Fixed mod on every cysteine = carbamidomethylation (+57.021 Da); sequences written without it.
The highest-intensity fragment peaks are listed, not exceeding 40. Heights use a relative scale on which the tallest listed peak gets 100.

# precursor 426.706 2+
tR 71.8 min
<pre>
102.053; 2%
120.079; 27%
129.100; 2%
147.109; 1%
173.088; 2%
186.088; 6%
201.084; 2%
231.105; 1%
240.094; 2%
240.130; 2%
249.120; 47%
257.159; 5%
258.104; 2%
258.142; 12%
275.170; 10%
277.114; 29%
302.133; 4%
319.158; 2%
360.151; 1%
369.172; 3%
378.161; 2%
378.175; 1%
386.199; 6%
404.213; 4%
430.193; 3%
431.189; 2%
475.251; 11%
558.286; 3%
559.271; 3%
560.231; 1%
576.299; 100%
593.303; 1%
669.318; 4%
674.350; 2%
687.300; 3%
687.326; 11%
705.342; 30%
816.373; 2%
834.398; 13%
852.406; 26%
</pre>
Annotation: 275.17 y2, 404.21 y3, 475.25 y4, 576.30 y5, 705.34 y6, 277.11 b2, 378.16 b3, 129.10 y1-H2O, 257.16 y2-H2O, 258.14 y2-NH3, 386.20 y3-H2O, 558.29 y5-H2O, 559.27 y5-NH3, 687.33 y6-H2O, 360.15 b3-H2O, 431.19 b4-H2O, 560.23 b5-H2O, 249.12 a2, 852.41 precursor, 302.13 int ETA, 430.19 int TAEQ, 102.05 imm E, 120.08 imm F
Suggested sequence: FETAEQK
Confidence in the match: 0.99
Other candidates: none found
Molecular formula: C37H57N9O14; Calculated mass: 851.4025 Da; Explained intensity: 87%; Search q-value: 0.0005; Species: Helicobacter pylori; Precursor neutral mass: 851.397 Da; Residues whose order the peaks leave open: Q6-K7

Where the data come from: Digested with trypsin.